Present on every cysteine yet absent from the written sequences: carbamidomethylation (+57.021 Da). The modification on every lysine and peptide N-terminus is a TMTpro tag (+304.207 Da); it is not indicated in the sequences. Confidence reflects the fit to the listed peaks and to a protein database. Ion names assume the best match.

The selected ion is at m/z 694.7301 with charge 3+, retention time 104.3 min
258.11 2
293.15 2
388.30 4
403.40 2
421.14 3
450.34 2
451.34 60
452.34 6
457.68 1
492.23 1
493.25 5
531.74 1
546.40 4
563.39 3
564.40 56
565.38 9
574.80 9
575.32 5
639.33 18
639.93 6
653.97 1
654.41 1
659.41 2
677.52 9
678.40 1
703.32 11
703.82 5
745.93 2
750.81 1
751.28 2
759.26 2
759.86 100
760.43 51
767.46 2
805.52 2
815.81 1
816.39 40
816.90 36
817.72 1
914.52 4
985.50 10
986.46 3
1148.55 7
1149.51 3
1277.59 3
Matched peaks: y_1 451.34, y_2 564.40, y_3 677.52, y_4 805.52, b_4 767.46, b_5 914.52, b_6 985.50, b_6^2 493.25, b_7 1148.55, b_7^2 574.80, b_8 1277.59, b_8^2 639.33, b_9^2 703.32, b_10^2 759.86, b_11^2 816.39, y_2-H2O 546.40, y_1 isotope 452.34, y_2 isotope 565.38, y_3 isotope 678.40, b_6 isotope 986.46, b_7 isotope 1149.51
Leading candidate: LDSFFAYEQLLK
Match probability: 99%
Could also be: none close
PTMs: only the fixed ones
Chemical formula: C87[13C]14H154N16[15N]4O26
Precursor mass error: -0.5 ppm
Matched intensity: 72%
Bond coverage: 8 of 11
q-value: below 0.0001
Taxon: Streptomyces formicae
Measured neutral mass: 2081.168 Da
Order not fixed by the main ion series: L1-F4

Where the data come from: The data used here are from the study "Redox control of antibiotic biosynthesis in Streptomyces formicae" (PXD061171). The sample was prepared from Streptomyces formicae. Recorded for this sample: material: whole-cell biomass; medium: SFM agar; time: 5 days growth. Protein cleavage by trypsin. MS instrument: Orbitrap Eclipse | fragmentation: CID. Fragments were measured at unit resolution, so match them within 0.5 m/z.